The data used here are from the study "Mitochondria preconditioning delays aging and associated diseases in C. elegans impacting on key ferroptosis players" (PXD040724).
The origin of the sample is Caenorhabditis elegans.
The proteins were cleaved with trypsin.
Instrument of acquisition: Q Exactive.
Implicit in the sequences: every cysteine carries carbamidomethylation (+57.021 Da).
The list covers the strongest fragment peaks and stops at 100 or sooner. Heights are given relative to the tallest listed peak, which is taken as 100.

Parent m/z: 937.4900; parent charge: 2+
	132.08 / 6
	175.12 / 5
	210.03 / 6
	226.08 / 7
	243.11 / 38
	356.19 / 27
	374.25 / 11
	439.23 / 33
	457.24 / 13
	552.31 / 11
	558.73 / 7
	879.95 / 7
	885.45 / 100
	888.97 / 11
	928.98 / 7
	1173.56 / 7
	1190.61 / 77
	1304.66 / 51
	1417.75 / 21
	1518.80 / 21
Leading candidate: NQLTINPENTIFDAKR (confidence 90%)
Mods: none; Molecular formula: C81H132N24O27; Calculated mass: 1872.9694 Da; Mass error: -2.1 ppm; Share of listed intensity explained: 69%
Peaks accounted for: 175.12 (y1) | 226.08 (b2-NH3) | 243.11 (b2) | 356.19 (b3) | 374.25 (y3) | 439.23 (b4-H2O) | 457.24 (b4) | 552.31 (b5-H2O) | 928.98 (parent-NH3^2) | 1190.61 (y10) | 1304.66 (y11) | 1417.75 (y12) | 1518.80 (y13)